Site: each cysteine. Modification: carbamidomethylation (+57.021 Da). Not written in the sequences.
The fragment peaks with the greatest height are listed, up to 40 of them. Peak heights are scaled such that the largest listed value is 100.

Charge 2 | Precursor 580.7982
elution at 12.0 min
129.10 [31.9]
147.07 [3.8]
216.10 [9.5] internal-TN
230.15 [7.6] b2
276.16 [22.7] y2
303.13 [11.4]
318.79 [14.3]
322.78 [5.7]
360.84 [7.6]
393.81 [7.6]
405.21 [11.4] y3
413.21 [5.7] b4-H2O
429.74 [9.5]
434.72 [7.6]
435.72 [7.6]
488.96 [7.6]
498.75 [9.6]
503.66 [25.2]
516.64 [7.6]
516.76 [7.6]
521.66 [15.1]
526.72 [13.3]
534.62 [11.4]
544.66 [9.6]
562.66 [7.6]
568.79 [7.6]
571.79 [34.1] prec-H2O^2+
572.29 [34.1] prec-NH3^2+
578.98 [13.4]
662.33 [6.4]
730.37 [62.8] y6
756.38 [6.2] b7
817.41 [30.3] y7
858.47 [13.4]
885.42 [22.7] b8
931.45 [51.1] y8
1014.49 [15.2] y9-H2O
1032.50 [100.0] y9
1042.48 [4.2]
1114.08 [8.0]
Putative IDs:
  KTNSPVEETR - 99%
Modifications: none; Chemical formula: C47H81N15O19; Mass error: -1.3 ppm; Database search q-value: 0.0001; Organism: Actinidia chinensis; Observed mass: 1159.582 Da; Order not shown by the fragments: P5-E7, T9-R10

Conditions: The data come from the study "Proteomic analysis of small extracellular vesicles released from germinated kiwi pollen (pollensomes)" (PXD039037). Derived from Actinidia chinensis. Digest: trypsin. Acquisition was done on TripleTOF 6600.